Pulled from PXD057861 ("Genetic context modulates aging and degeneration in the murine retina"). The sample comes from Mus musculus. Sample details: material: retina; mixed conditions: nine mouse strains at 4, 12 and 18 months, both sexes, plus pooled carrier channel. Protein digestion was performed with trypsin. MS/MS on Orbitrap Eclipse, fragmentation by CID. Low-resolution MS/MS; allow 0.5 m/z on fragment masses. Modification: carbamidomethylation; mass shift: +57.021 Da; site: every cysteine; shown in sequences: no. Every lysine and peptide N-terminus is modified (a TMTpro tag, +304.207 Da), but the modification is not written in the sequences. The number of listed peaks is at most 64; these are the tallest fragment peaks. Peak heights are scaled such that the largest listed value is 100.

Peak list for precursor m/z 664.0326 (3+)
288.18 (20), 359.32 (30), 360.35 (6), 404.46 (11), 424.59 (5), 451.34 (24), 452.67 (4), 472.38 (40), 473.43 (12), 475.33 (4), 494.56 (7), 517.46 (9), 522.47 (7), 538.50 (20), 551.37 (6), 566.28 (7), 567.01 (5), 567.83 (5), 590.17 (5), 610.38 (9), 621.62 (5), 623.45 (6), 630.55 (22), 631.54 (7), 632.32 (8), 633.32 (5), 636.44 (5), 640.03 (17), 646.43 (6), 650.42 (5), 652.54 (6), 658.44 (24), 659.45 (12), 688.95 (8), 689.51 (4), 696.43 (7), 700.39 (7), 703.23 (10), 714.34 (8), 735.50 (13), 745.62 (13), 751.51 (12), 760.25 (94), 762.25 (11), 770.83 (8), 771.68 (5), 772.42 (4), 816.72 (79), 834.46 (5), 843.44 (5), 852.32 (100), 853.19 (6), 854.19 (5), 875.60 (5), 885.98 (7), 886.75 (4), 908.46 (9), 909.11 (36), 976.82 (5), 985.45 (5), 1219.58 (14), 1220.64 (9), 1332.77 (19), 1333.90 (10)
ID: VLLDEDDDLWIALR 99%
Formula: C84[13C]7H145N19[15N]2O28 | Theoretical neutral mass: 1989.0743 Da | Intensity explained: 62% | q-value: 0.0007 | Source protein: Syntaxin-binding protein 1 (Stxbp1, O08599) | Location: 279-292 | Measured neutral mass: 1989.076 Da
Fragment matches: 288.18 = y2 | 359.32 = y3 | 360.35 = y3 M+1 | 404.46 = b1 | 472.38 = y4 | 473.43 = y4 M+1 | 517.46 = b2 | 610.38 = b8++ | 623.45 = y10++ | 630.55 = b3 | 631.54 = b3 M+1 | 658.44 = y5 | 659.45 = y5 M+1 | 745.62 = b4 | 760.25 = b10++ | 816.72 = b11++ | 852.32 = b12++ | 908.46 = b13++ | 1219.58 = b8 | 1220.64 = b8 M+1 | 1332.77 = b9 | 1333.90 = b9 M+1